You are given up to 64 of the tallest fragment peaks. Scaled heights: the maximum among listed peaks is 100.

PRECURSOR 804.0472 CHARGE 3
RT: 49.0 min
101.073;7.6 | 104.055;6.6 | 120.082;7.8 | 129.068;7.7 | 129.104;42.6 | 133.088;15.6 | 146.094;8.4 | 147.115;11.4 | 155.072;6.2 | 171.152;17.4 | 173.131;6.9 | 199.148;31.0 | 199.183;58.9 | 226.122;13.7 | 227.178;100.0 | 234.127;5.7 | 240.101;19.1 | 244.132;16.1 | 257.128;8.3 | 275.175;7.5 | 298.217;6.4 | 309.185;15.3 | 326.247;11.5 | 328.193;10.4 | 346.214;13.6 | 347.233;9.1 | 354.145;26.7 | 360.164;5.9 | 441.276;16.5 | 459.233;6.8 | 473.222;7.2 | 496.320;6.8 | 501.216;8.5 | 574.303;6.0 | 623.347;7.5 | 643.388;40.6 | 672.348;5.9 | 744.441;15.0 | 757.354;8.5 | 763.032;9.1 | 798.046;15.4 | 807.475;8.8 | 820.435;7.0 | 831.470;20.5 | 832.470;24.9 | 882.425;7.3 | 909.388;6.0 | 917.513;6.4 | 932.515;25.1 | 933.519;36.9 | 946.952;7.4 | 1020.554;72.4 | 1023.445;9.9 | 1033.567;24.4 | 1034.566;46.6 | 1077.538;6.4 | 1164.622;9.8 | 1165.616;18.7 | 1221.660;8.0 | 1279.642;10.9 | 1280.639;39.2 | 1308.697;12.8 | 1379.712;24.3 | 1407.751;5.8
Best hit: QQNFENMELTHNYGEIDKLS
Probability correct: 60%
Not ruled out: nothing close
Observed mass: 2409.120 Da
Peaks accounted for: y3 = 347.23; y15++ = 882.43; y16++ = 946.95; b2 = 257.13; b2-NH3 = 240.10; b3-NH3 = 354.15; b4-NH3 = 501.22; b15-H2O++ = 909.39; b17-H2O++ = 1023.45; a1 = 101.07; precursor-H2O+++ = 798.05; immonium M = 104.06; immonium F = 120.08

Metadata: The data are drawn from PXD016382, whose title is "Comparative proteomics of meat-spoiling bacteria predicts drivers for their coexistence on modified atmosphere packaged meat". Sample details: material: bacterial cells; medium: meat simulation medium; time: exponential growth phase. Proteolytic enzyme: trypsin. Precursors were fragmented using HCD; instrument: Q Exactive HF-X.